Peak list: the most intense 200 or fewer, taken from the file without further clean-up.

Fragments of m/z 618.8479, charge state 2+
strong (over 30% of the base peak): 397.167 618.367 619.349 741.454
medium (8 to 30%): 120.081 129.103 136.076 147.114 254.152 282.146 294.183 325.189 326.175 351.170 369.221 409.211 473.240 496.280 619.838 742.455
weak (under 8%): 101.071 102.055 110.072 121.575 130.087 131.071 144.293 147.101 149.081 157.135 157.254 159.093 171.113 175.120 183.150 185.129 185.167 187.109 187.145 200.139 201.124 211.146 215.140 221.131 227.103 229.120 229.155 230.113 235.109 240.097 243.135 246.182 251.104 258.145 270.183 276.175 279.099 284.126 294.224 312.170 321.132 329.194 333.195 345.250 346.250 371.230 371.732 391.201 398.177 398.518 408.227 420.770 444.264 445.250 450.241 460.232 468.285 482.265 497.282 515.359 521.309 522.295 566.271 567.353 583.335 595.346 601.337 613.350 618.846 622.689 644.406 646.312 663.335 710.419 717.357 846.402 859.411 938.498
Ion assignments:
* 101.07 = Imm-Q
* 102.06 = Imm-E
* 129.10 = y1-H2O
* 130.09 = y1-NH3
* 147.11 = y1
* 229.16 = y2-NH3
* 246.18 = y2
* 254.15 = a3
* 270.18 = internal-GIV
* 282.15 = b3
* 284.13 = internal-PEG
* 326.18 = internal-VPE
* 345.25 = y3
* 346.25 = y3 M+1
* 371.23 = y7(2+)
* 371.73 = y7(2+) M+1
* 397.17 = b4
* 420.77 = y8(2+)
* 496.28 = internal-PEGIV
* 497.28 = internal-PEGIV M+1
* 515.36 = y5
* 595.35 = internal-PEGIVV
* 618.85 = prec(2+)
* 644.41 = y6
* 741.45 = y7
* 742.46 = y7 M+1
Best match: [Gln->pyro-Glu]-QGLDVPEGIVVK
Confidence: near certain, 99%
PTMs: cyclisation to pyroglutamate on the N-terminus | Intensity explained: 35% | Backbone bonds with an ion: 8 of 11 | From protein: Large ribosomal subunit protein uL6m (MRPL6, P32904) | Residues: 150-161 | Species: Saccharomyces cerevisiae | Observed mass: 1235.681 Da
Probably co-isolated: YDIEAWMPGR [z=2] - y1 175.12, b2 279.10, y3 329.19, y4 460.23, y5 646.31, y6 717.36, y7 846.40

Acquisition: Sample from Saccharomyces cerevisiae. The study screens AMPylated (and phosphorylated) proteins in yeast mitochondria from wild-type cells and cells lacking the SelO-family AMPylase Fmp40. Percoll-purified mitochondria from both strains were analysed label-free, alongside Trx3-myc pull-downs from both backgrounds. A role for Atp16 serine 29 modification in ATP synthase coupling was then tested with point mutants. Sample details: material: mitochondria; genotype: fmp40 deletion; method: Orbitrap Exploris 480, DDA positive mode. The enzyme used for digestion was trypsin. Fragmentation method: HCD.